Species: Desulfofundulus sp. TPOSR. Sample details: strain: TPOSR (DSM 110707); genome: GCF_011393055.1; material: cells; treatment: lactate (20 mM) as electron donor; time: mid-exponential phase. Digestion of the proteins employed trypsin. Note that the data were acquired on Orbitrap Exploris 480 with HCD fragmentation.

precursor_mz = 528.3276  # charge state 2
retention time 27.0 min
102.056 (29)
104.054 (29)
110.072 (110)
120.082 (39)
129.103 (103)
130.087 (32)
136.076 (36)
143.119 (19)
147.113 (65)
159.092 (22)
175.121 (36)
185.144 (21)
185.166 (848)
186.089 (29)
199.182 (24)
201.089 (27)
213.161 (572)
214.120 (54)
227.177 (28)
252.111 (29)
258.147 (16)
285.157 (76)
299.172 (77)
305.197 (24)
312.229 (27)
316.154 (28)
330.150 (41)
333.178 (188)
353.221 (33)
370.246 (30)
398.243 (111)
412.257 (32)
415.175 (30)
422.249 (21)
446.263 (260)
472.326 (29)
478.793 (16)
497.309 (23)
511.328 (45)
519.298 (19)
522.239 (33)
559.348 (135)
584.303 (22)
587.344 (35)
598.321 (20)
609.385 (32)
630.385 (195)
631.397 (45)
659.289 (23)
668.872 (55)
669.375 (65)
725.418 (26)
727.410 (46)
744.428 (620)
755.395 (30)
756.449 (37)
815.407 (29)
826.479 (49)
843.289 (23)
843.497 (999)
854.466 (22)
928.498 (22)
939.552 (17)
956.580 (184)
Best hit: VLVNAIIGEK (very high, 99%)
Molecular formula: C48H86N12O14
Cleavages seen: 8 of 9
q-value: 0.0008
Protein: sulfate adenylyltransferase (SAMN02745219_03055, A0A1M6L4S9)
Position in protein: 226-235
Fragment ions: [(147.113, "y1"), (333.178, "y3"), (446.263, "y4"), (559.348, "y5"), (630.385, "y6"), (744.428, "y7"), (843.497, "y8"), (422.249, "y8(2+)"), (956.580, "y9"), (478.793, "y9(2+)"), (213.161, "b2"), (312.229, "b3"), (497.309, "b5"), (129.103, "y1-H2O"), (130.087, "y1-NH3"), (258.147, "y2-H2O"), (316.154, "y3-NH3"), (939.552, "y9-NH3"), (185.166, "a2"), (186.089, "internal NA"), (199.182, "internal II-CO"), (214.120, "internal VN"), (227.177, "internal II"), (285.157, "internal VNA"), (299.172, "internal NAI"), (398.243, "internal LVNA"), (412.257, "internal NAII"), (102.056, "immonium E")]